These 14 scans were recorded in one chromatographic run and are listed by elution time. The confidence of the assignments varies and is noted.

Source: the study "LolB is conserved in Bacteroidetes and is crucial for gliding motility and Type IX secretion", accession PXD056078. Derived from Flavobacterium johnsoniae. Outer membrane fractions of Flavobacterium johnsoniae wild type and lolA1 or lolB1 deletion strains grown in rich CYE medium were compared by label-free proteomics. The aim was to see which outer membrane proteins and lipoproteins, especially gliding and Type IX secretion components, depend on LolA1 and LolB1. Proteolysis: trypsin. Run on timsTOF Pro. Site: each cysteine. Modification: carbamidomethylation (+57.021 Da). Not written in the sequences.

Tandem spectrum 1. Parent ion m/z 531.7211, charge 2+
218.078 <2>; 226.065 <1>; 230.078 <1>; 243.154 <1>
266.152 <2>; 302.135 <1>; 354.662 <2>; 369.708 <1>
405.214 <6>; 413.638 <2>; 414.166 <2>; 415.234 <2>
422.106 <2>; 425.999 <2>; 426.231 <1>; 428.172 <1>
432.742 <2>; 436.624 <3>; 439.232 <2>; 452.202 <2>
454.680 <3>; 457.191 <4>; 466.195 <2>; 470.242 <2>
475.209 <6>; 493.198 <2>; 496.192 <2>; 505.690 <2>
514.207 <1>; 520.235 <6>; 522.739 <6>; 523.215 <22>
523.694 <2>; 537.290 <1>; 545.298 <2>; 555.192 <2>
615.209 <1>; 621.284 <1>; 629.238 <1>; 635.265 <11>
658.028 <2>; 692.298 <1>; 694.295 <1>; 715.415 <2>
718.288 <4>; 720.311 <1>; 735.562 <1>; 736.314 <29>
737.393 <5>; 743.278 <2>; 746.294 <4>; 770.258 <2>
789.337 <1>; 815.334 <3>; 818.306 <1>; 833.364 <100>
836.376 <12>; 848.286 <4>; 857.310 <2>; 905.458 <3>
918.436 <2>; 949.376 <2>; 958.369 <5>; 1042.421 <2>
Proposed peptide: NDPTDDETR, 0.99
Precursor error: +1.4 ppm
Order not fixed by the main ion series: N1-D2, E7-R9
Fragment annotation: b2 230.078 | y3 405.214 | b4 428.172 | y4 520.235 | prec-NH3 2+ 523.215 | y5 635.265 | y6 736.314 | b7-NH3 770.258 | y7 833.364

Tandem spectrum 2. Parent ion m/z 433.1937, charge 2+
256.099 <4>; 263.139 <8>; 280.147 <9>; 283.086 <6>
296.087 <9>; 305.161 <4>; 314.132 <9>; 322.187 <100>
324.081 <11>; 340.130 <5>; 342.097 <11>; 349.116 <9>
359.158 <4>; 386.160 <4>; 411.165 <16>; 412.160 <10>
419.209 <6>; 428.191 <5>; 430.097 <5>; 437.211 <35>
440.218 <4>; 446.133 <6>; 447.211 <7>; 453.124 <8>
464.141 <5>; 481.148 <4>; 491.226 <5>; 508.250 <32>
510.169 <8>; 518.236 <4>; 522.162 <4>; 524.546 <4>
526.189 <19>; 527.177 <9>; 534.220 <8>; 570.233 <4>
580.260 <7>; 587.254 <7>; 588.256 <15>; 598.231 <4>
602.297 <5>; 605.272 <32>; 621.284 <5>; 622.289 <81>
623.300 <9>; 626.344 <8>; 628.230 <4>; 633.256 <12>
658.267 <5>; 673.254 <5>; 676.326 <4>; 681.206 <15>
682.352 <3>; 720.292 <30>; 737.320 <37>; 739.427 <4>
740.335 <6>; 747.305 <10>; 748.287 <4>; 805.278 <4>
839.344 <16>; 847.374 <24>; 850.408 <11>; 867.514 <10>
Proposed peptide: QDNADFR, 0.99
Precursor error: +0.3 ppm
Protein: tRNA uridine 5-carboxymethylaminomethyl modification enzyme MnmG (mnmG, A5FL86)
Organism: Flavobacterium johnsoniae
Order not fixed by the main ion series: F6-R7
Fragment annotation: y2-NH3 305.161 | y2 322.187 | b4-H2O 411.165 | y3 437.211 | y4-NH3 491.226 | y4 508.250 | b5-H2O 526.189 | b5-NH3 527.177 | y5-NH3 605.272 | y5 622.289 | b6-H2O 673.254 | y6-NH3 720.292 | y6 737.320

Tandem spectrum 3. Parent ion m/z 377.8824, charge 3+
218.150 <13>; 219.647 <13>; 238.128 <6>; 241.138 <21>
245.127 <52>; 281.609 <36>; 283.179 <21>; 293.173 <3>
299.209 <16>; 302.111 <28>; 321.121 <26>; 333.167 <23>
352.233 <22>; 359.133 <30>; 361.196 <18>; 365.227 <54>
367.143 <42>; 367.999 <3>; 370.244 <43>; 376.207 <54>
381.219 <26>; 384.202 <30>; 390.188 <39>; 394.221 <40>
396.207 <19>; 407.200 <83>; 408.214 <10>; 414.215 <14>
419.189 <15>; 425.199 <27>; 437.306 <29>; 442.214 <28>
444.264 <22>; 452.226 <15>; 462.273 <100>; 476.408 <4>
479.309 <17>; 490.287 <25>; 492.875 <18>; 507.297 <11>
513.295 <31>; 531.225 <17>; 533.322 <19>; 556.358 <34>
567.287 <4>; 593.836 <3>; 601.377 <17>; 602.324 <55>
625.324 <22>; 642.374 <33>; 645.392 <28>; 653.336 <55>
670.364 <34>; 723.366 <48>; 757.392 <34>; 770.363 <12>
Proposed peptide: KQHIYPFAK, 0.95
Precursor error: +1.5 ppm
Order not fixed by the main ion series: K1-H3, P6-F7, A8-K9
Fragment annotation: y2 218.150 | y6-NH3 2+ 361.196 | b3-H2O 376.207 | b3 394.221 | internal HIY 414.215 | y4 462.273 | a4 479.309 | b4-NH3 490.287 | b4 507.297 | y5 625.324 | a5 642.374 | b5-NH3 653.336 | b5 670.364

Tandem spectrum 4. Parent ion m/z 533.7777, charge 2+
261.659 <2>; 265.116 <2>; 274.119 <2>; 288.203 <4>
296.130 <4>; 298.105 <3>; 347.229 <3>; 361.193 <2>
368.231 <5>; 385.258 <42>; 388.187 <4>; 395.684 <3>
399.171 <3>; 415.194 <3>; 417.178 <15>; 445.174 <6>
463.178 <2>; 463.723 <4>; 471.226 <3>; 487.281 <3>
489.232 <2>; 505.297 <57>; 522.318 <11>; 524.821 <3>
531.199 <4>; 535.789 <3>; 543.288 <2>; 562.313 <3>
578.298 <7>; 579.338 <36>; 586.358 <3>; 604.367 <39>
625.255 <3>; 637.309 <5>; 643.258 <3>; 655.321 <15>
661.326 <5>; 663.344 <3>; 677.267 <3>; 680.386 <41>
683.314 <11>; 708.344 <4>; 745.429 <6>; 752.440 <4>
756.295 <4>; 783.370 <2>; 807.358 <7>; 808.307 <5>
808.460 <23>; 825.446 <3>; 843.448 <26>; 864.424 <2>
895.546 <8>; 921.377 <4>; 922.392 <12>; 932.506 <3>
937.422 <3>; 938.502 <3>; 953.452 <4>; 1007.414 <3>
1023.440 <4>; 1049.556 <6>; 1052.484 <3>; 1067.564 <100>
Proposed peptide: EEGFVGTSLK, 0.99
Precursor error: +6.2 ppm
Order not fixed by the main ion series: G3-F4, G6-T7, L9-K10
Fragment annotation: b3-H2O 298.105 | y3 347.229 | b4-H2O 445.174 | b4 463.178 | y5-H2O 487.281 | y5 505.297 | y6-H2O 586.358 | y6 604.367 | b8 807.358 | y8 808.460

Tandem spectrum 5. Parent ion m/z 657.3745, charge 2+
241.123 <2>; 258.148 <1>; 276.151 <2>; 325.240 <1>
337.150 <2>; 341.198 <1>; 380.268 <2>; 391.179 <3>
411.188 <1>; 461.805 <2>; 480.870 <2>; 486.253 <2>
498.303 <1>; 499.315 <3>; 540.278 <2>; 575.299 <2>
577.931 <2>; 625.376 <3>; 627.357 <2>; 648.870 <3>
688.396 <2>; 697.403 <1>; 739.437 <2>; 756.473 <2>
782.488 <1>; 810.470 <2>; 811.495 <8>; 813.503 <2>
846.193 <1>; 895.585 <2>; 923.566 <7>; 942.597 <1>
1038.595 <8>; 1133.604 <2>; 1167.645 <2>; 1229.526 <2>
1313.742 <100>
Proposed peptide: VRIEQLAIDEK, 0.99
Precursor error: -0.5 ppm
Protein: Outer membrane protein (SAMN05444388_101242, A0A1M5G402)
Organism: Flavobacterium johnsoniae
Order not fixed by the main ion series: V1-E4
Fragment annotation: y2-H2O 258.148 | y2 276.151 | y3 391.179 | y4-H2O 486.253 | b4 498.303 | y5 575.299 | prec-NH3 2+ 648.870 | y6 688.396 | b6 739.437 | a7 782.488 | b7 810.470 | b8 923.566 | b9 1038.595 | b10 1167.645 | prec 1313.742

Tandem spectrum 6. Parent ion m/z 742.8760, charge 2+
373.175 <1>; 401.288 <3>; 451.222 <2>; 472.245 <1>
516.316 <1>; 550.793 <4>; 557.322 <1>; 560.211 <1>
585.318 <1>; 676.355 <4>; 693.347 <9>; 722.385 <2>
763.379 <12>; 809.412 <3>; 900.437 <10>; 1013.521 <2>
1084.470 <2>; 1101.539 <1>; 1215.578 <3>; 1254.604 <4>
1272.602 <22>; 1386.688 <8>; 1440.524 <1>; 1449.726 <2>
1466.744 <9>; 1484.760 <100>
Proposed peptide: VIGDSLHSCDLLR, 0.99
Precursor error: -5.3 ppm
Protein: DNA mismatch repair protein MutS (mutS, A5FJ63)
Organism: Flavobacterium johnsoniae
Order not fixed by the main ion series: D4-S5, L11-R13
Fragment annotation: internal IGDS 373.175 | y3 401.288 | b5 472.245 | y4 516.316 | b6 585.318 | y12 2+ 693.347 | b7 722.385 | y6 763.379 | b8 809.412 | y7 900.437 | y8 1013.521 | b10 1084.470 | y10 1215.578 | y11-H2O 1254.604 | y11 1272.602 | prec 1484.760

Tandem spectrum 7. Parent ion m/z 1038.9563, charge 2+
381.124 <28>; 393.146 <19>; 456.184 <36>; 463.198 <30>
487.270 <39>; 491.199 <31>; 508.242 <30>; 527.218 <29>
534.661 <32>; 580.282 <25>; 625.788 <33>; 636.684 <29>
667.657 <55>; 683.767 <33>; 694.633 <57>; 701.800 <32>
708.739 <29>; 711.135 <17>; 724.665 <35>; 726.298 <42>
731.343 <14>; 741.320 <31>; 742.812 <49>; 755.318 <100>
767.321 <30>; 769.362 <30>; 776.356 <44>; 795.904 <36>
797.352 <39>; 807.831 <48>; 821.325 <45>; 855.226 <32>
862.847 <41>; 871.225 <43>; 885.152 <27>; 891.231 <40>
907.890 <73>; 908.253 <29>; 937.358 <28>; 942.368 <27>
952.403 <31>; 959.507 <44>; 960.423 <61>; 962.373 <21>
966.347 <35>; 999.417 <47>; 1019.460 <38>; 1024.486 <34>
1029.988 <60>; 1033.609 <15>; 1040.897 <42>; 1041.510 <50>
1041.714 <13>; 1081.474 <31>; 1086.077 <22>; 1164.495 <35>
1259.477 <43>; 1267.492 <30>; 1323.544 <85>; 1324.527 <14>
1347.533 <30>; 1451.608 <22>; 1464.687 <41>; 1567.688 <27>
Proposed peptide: DFYTVEGTGFDNEDPSQR, 0.90
Precursor error: +13.1 ppm
Order not fixed by the main ion series: D1-F2, Y3-T4, G7-T8, G9-N12, E13-D14, P15-R18
Fragment annotation: y4 487.270 | b4 527.218 | y13 2+ 726.298 | y6 731.343 | b6 755.318 | y14-NH3 2+ 767.321 | y16 2+ 907.890 | b9-H2O 952.403 | y10 1164.495 | y13 1451.608

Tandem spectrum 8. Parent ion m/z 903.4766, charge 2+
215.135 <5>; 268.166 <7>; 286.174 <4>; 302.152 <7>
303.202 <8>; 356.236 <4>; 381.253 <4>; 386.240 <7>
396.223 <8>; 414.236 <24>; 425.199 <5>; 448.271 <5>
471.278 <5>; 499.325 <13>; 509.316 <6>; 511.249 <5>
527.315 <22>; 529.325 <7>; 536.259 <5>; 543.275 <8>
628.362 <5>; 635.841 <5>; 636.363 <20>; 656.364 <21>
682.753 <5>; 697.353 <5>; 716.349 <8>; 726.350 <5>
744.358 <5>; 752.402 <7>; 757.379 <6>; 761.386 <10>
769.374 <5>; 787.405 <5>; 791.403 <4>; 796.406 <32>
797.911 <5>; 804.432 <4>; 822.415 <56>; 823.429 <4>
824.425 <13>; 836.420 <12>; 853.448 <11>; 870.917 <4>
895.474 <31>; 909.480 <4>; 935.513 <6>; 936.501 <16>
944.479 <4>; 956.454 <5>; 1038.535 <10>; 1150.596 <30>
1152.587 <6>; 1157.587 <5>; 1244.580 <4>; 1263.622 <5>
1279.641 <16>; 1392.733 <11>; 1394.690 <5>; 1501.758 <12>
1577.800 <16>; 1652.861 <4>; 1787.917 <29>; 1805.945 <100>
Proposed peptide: ITAQIENTIADSTTSLK, 0.99
Precursor error: -1.8 ppm
Protein: histidine kinase (SAMN05444388_1215, A0A1M5VXE4)
Organism: Flavobacterium johnsoniae
Order not fixed by the main ion series: I1-T2, N7-T8, A10-D11, S12-T13, T14-K17
Fragment annotation: b2 215.135 | b3-H2O 268.166 | b3 286.174 | a4 386.240 | b4-H2O 396.223 | b4 414.236 | y4 448.271 | a5 499.325 | b5-H2O 509.316 | b5 527.315 | y6 636.363 | b6 656.364 | b7-H2O 752.402 | y15-H2O 2+ 787.405 | y15 2+ 796.406 | y8 822.415 | b8-H2O 853.448 | y9 935.513 | b10-NH3 1038.535 | y11 1150.596 | b11-H2O 1152.587 | y12 1279.641 | y13 1392.733 | prec 1805.945

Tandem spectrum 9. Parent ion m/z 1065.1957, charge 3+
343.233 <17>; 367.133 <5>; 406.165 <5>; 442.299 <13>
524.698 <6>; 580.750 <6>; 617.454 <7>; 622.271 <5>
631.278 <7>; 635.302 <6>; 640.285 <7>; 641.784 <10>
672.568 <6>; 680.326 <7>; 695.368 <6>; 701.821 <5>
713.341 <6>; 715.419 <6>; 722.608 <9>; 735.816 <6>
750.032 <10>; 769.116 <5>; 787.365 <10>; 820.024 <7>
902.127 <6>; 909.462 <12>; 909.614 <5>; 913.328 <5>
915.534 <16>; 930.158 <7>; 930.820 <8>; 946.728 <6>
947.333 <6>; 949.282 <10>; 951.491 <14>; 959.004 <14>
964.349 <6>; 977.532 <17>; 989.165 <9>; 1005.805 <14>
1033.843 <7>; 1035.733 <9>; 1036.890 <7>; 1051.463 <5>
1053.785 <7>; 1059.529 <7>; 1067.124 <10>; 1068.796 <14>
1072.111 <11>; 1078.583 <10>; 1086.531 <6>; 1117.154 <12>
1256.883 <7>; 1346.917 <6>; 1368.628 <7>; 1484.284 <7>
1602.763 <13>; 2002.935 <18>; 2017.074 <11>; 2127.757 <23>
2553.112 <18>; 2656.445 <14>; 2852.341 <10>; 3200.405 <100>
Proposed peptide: SVDCEANSTTIVVSQPENALTGDYTVVPVK, 0.90
Precursor error: +4.9 ppm
Protein: SprB (sprB, A1E5U5)
Organism: Flavobacterium johnsoniae
Order not fixed by the main ion series: S1-T9, T10-V12, S14-A19, G22-V26, P28-K30
Fragment annotation: y3 343.233 | y4 442.299 | y17 2+ 909.462 | b9-NH3 947.333 | y18 2+ 959.004 | b9 964.349 | y9 977.532 | prec-NH3 3+ 1059.529 | y10 1078.583 | b19 2002.935

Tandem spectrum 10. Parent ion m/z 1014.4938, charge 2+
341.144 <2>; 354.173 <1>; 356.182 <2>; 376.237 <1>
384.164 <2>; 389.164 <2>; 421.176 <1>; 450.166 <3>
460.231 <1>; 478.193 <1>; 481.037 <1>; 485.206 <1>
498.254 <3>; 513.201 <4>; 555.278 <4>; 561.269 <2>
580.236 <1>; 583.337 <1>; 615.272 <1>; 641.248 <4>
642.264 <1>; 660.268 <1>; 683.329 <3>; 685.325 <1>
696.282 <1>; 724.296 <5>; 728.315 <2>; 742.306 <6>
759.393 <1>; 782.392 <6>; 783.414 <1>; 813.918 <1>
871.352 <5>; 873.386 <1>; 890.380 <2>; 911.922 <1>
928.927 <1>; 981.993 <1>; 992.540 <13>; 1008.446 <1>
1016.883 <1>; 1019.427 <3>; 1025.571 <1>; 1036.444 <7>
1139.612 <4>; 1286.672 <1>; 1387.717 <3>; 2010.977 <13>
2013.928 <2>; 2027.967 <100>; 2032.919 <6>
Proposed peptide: YGYEQTFFPIVQGSTYK, 0.99
Precursor error: +2.7 ppm
Protein: Queuine tRNA-ribosyltransferase (tgt, A0A1J7CDK7)
Organism: Flavobacterium johnsoniae
Order not fixed by the main ion series: Y1-E4, P9-I10, S14-K17
Fragment annotation: internal GYEQ 478.193 | y4 498.254 | b4 513.201 | y5 555.278 | b5 641.248 | y6 683.329 | b6-H2O 724.296 | b6 742.306 | y7 782.392 | y14-H2O 2+ 813.918 | b7-H2O 871.352 | y9 992.540 | a8 1008.446 | b8-NH3 1019.427 | b8 1036.444 | y10 1139.612 | y11 1286.672 | y12 1387.717 | prec 2027.967

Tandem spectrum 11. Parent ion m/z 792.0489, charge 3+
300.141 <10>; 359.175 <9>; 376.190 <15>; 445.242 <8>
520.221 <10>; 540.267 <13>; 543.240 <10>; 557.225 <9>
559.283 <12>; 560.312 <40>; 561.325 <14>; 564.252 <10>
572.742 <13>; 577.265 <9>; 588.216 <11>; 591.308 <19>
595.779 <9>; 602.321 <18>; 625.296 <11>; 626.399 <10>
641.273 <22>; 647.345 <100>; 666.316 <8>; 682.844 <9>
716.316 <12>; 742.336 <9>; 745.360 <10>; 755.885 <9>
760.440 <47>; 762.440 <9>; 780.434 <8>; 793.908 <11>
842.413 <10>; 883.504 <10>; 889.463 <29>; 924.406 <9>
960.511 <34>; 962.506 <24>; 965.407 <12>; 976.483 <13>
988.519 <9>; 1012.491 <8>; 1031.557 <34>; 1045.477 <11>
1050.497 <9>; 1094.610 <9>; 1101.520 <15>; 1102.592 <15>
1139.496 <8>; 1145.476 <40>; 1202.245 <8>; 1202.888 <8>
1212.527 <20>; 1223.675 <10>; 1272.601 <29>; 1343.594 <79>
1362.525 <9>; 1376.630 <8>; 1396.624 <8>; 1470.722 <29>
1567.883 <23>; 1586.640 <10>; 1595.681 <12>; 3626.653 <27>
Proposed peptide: LTYYEGTNMAQAAAELSALSNR, 0.90
Precursor error: -0.9 ppm
Order not fixed by the main ion series: L1-Y3, Y4-Q11, A18-L19, S20-R22
Fragment annotation: y3 376.190 | y8 2+ 445.242 | internal TYYE 557.225 | y5 560.312 | y6 647.345 | y19 3+ 666.316 | y7 760.440 | y8 889.463 | b8-H2O 924.406 | y9 960.511 | y10 1031.557 | y11 1102.592 | b12 1343.594 | b13-H2O 1396.624

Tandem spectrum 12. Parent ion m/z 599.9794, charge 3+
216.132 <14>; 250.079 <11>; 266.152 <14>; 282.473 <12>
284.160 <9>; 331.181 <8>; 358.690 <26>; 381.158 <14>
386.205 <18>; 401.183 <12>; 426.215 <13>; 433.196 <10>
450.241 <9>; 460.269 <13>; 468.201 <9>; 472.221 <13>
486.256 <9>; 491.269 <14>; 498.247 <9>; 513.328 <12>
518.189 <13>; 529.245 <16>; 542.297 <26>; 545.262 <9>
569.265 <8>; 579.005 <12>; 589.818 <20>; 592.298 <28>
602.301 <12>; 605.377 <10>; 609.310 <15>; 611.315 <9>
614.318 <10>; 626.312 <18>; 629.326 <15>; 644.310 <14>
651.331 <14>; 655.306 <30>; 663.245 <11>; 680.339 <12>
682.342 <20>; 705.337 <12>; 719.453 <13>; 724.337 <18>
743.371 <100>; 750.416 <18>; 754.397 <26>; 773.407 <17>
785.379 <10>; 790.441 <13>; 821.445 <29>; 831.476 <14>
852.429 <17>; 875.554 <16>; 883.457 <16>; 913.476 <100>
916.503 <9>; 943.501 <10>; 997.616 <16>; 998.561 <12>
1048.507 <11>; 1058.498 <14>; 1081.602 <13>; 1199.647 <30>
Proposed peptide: TSIVDAGAGIGLNSTFFK, 0.60
Fragment annotation: b3-H2O 284.160 | b5-H2O 498.247 | y4 542.297 | y5-H2O 611.315 | b7-H2O 626.312 | y5 629.326 | y6 743.371 | y8 913.476

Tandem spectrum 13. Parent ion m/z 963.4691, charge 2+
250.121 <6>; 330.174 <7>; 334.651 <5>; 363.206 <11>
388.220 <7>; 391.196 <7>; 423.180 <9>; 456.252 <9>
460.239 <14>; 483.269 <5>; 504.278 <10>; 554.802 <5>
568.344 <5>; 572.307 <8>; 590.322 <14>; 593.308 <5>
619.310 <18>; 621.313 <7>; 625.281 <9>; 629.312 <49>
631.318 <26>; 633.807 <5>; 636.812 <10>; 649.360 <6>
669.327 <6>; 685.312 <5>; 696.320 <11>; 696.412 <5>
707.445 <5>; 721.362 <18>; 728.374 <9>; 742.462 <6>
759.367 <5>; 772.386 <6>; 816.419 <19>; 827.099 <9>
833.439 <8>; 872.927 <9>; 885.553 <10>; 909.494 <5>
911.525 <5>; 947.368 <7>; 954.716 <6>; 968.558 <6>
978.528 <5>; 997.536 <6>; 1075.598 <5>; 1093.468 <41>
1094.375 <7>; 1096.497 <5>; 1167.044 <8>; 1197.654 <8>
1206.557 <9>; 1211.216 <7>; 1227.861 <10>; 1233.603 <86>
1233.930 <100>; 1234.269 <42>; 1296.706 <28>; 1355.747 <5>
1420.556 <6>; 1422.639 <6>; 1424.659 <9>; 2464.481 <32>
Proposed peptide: YNILDTLPDNAFDDATK, 0.90
Precursor error: +9.5 ppm
Protein: Sensory/regulatory protein RpfC (Fjoh_3925, A5FCZ0)
Organism: Flavobacterium johnsoniae
Order not fixed by the main ion series: Y1-I3, P8-A11, F12-K17
Fragment annotation: a2 250.121 | a3 363.206 | b3 391.196 | b4 504.278 | b5 619.310 | y6 696.320 | y14-H2O 2+ 759.367 | b7-NH3 816.419 | b7 833.439 | y16-H2O 2+ 872.927 | y10 1093.468 | y11 1206.557 | y13 1422.639

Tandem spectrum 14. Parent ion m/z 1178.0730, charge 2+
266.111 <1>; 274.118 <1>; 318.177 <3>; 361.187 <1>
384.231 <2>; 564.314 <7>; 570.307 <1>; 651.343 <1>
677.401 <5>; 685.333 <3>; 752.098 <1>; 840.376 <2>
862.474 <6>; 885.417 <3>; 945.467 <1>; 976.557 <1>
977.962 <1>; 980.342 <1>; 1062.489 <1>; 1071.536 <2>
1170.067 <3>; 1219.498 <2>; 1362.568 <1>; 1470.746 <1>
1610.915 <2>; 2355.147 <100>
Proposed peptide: NVGIWDAESNMYLGQIFVNGK, 0.90
Precursor error: -2.2 ppm
Protein: Iron complex outermembrane recepter protein (SAMN05444388_104265, A0A1M5MQV2)
Organism: Flavobacterium johnsoniae
Order not fixed by the main ion series: N1-V2, G3-I4, A7-E8, S9-L13, G14-Q15, F17-V18, N19-K21
Fragment annotation: y3 318.177 | internal FVN 361.187 | b4 384.231 | y5 564.314 | b5 570.307 | y6 677.401 | b6 685.333 | y8 862.474 | b8 885.417 | y17-NH3 2+ 977.962 | y19 2+ 1071.536 | b12-H2O 1362.568 | y13 1470.746 | prec 2355.147